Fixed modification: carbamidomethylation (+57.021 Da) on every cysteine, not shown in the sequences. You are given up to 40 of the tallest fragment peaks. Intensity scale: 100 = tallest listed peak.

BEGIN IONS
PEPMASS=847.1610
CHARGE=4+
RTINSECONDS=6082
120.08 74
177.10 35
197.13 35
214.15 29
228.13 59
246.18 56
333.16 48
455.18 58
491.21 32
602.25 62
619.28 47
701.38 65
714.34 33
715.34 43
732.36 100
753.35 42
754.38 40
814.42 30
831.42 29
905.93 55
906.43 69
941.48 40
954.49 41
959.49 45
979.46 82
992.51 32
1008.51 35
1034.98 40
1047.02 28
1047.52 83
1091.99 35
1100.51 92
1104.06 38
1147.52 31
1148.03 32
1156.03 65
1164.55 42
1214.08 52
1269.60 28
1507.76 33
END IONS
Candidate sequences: {"QLDDFLVQVQNQFLQTCHYSGYPDKDVK": 0.90}
Monoisotopic mass: 3384.6085 Da
Precursor mass error: +1.9 ppm
Cleavages seen: 11 of 27
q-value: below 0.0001
Source protein: Formin FRM1 (FRM1, S8F5G6)
Residues: 4924-4951
Measured neutral mass: 3384.615 Da
Order not shown by the fragments: Q1-F5, N11-Q12, L14-Y19, S20-Y22, P23-D26, V27-K28
Fragment matches: immonium F = 120.08; a(2) = 214.15; VQ internal = 228.13; y(2) = 246.18; b(4)-NH3 = 455.18; LDDF internal = 491.21; b(5)-NH3 = 602.25; b(5) = 619.28; y(6) = 701.38; b(6)-H2O = 714.34; b(6)-NH3 = 715.34; b(6) = 732.36; b(7) = 831.42; y(15)^2 = 905.93; y(15)^2 isotope = 906.43; b(8)-H2O = 941.48; b(8) = 959.49; y(16)^2 = 979.46; y(9) = 1008.51; y(17)-NH3^2 = 1034.98; y(18)-NH3^2 = 1091.99; y(18)^2 = 1100.51; y(19)-NH3^2 = 1156.03; y(19)^2 = 1164.55; y(20)^2 = 1214.08; y(21)-NH3^2 = 1269.60

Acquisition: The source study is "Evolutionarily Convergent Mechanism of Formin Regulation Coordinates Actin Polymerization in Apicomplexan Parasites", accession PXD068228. Biological source: Toxoplasma gondii ME49. Sample details: strain: ME49; extract: in-gel tryptic digest. Digestion was done with trypsin. The instrument used was Orbitrap Eclipse.